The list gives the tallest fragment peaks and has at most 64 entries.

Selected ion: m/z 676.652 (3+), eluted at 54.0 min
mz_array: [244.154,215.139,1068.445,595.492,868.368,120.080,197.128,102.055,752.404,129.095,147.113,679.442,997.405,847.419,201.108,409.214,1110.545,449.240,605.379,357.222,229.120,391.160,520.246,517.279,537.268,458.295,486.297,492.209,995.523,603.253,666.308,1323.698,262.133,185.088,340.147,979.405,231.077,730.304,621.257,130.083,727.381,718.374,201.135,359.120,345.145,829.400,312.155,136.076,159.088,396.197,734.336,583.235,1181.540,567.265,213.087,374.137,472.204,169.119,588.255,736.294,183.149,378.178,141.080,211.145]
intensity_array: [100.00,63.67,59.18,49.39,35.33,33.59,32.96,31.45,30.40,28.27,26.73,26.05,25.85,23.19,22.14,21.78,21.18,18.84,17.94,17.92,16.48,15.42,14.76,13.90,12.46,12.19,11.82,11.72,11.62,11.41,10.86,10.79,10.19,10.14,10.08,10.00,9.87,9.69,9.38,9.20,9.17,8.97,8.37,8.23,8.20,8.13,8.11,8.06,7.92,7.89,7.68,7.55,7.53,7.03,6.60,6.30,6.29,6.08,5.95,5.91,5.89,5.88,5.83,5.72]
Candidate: LIETFNEIAEDSEQFDK (99%)
Mods: none
Molecular formula: C89H134N20O34
Share of listed intensity explained: 33%
Measured neutral mass: 2026.934 Da
Order not shown by the fragments: L1-N6, D11-S12, F15-D16
Labelled peaks: 102.055 [immonium E] | 120.080 [immonium F] | 147.113 [y1] | 391.160 [internal FNE] | 409.214 [y3] | 492.209 [internal ETFN] | 520.246 [y4-17] | 537.268 [y4] | 666.308 [y5] | 718.374 [b6] | 829.400 [b7-18] | 847.419 [b7] | 868.368 [y7] | 979.405 [y8-18] | 997.405 [y8] | 1068.445 [y9] | 1181.540 [y10]

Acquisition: The sample was digested using trypsin.